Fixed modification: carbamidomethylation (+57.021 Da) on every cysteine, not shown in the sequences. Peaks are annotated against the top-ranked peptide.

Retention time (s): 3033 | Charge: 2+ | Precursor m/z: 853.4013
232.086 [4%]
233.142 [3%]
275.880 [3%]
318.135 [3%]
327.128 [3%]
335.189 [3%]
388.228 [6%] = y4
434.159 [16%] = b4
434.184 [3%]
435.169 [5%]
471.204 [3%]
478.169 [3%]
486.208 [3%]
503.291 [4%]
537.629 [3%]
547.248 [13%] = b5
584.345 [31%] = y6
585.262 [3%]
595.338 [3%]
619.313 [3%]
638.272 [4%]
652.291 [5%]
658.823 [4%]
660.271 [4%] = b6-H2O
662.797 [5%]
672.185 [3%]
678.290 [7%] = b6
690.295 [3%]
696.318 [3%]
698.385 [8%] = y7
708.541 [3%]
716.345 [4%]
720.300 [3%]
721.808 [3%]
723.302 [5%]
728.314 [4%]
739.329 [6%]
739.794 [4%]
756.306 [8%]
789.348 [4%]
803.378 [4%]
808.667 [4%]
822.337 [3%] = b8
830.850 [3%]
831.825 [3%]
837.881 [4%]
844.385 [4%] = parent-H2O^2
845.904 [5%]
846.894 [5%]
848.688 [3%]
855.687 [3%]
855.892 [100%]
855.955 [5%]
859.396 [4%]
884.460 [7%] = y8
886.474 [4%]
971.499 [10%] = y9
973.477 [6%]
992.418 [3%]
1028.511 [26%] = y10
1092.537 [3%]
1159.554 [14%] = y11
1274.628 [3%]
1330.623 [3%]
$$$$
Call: SSQMIMGSWNPVGVGR, probable
Mods: none; Monoisotopic mass: 1704.8076 Da; Precursor mass error: -11.5 ppm; Matched intensity: 34%; Cleavages seen: 8 of 15; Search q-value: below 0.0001

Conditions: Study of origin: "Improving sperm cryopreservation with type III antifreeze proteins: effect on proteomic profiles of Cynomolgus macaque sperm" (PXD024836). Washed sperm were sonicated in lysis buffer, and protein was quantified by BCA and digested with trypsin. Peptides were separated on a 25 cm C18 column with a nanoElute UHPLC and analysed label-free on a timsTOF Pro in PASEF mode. Sample details: organism: Macaca fascicularis; material: sperm. Digestion was done with trypsin. Instrument | timsTOF Pro.